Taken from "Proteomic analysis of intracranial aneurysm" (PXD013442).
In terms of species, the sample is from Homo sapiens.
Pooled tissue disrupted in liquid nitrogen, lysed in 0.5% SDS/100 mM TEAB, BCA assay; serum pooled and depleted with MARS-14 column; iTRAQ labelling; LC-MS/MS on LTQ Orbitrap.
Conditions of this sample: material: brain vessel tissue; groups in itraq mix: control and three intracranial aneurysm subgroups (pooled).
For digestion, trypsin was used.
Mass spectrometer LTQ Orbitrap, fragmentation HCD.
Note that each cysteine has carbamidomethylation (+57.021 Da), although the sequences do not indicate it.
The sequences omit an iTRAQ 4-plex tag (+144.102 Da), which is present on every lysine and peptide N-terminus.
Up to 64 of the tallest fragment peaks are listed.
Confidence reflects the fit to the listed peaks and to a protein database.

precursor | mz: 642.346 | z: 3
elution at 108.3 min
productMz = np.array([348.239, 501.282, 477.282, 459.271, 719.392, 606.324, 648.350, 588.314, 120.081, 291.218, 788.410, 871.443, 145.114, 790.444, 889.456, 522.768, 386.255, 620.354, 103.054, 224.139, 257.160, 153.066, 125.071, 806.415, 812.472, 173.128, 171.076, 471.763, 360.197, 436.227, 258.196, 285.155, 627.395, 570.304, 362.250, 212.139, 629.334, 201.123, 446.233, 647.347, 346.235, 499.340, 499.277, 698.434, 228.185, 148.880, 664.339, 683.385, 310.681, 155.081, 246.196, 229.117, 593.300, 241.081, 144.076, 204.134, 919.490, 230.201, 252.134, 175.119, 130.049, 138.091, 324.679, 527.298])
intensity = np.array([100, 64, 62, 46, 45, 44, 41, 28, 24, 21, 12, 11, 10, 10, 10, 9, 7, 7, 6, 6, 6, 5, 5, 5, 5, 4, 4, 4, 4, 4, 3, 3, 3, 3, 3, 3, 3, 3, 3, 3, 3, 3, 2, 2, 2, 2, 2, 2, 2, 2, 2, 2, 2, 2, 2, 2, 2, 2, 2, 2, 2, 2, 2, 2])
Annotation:
- 348.239: y2
- 501.282: b3
- 477.282: y3
- 459.271: y3-H2O
- 719.392: b5
- 606.324: y4
- 648.350: b4
- 588.314: y4-H2O
- 120.081: Imm-F
- 291.218: y1
- 788.410: b6-H2O
- 790.444: y6
- 889.456: b7-H2O
- 386.255: b2
- 620.354: a4
- 806.415: b6
- 173.128: internal TV-CO
- 258.196: b1
- 201.123: internal TV
- 229.117: internal VE
- 919.490: y7
- 230.201: a1
Peptide matches:
1) LQDFASTVEALEEGK | highly likely
Chemical formula: C79[13C]6H137N19[15N]2O29 | Monoisotopic mass: 1924.0033 Da | Share of listed intensity explained: 79% | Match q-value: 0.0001 | From protein: Myosin-11 (MYH11, P35749) | Residues: 1380-1394 | Species: Homo sapiens | Neutral mass: 1924.016 Da | Order not shown by the fragments: T7-V8, A10-L11